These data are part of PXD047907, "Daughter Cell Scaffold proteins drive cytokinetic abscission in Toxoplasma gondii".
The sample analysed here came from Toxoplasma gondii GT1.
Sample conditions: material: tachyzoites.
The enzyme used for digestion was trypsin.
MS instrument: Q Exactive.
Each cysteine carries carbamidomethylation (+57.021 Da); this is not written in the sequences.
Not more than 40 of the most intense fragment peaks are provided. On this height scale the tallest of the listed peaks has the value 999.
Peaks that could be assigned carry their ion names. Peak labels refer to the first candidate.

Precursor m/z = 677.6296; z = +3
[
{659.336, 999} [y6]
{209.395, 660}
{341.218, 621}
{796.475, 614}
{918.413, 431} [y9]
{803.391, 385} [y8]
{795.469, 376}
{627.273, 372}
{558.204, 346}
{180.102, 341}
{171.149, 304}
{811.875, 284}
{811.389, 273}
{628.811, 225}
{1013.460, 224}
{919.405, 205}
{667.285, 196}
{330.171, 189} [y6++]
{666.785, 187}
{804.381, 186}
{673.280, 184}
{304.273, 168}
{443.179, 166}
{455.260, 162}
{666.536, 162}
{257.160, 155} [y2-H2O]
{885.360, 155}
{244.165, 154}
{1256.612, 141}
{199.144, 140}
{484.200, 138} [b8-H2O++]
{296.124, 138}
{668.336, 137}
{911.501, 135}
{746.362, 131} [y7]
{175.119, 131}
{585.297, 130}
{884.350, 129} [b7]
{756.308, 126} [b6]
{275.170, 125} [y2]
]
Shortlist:
1) IM(+15.99)DEHNQTQDGSPGTEQK: fairly high
Formula: C80H127N25O35S
Mass error: +1.1 ppm
Backbone bonds with an ion: 7 of 17
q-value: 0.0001
Protein: Brf1p family coiled coil protein (TGGT1_232440, A0A125YMJ3)
Residues: 320-337
Protein's organism: Toxoplasma gondii
Precursor neutral mass: 2029.867 Da
Stretches of unproven order: I1-N6, T8-Q9, P13-E16, Q17-K18